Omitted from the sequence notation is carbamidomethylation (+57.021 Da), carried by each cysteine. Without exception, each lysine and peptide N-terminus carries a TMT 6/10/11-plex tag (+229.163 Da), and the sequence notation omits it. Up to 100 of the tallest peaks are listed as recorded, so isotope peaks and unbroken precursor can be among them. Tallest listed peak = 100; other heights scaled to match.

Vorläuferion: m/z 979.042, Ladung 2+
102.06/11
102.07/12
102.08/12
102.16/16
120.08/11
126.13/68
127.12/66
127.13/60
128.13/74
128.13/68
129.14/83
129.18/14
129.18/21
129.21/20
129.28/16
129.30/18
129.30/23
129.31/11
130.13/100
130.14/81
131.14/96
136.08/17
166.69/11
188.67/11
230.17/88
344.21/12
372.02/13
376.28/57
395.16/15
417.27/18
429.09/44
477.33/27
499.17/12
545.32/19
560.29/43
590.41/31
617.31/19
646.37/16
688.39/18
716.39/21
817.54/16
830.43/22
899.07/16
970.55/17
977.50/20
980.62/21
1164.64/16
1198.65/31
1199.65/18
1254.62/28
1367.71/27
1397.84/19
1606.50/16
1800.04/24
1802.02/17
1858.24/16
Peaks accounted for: 376.28 y1 +K, 477.33 y2 +T, 590.41 y3 +L, 817.54 y5 +NI, 1397.84 y10, 344.21 b1 +N, 560.29 b3 +TD, 617.31 b4 +G, 716.39 b5 +V, 830.43 b6 +N, 1254.62 b9 +FYN, 1367.71 b10 +I, 417.27 a2, 688.39 a5, 970.55 prec-NH3²⁺, 120.08 imm. F, 136.08 imm. Y, 230.17 whole tag, 126.13 reporter, 127.12 reporter, 127.13 reporter, 128.13 reporter, 128.13 reporter, 129.14 reporter, 130.13 reporter, 130.14 reporter, 131.14 reporter
Peptide call: NTDGVNFYNILTK (almost certain, 99%)
Calculated monoisotopic mass: 1956.0722 Da; Bond coverage: 10 of 12; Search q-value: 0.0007; Protein match: Retinoid-inducible serine carboxypeptidase (Scpep1, Q920A6); Position in protein: 263-275; Species: Rattus norvegicus; Neutral mass: 1956.069 Da

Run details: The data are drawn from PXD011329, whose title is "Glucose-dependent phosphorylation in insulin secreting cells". The sample analysed here came from Rattus norvegicus. Conditions of this sample: strain: INS-1E; material: cell lysate; medium: Krebs-Ringer bicarbonate HEPES buffer; multiplexed conditions: high glucose 16.7 mM and low glucose 2.5 mM at 5, 30 and 60 min. For digestion, trypsin was used. Instrument | LTQ Orbitrap Elite.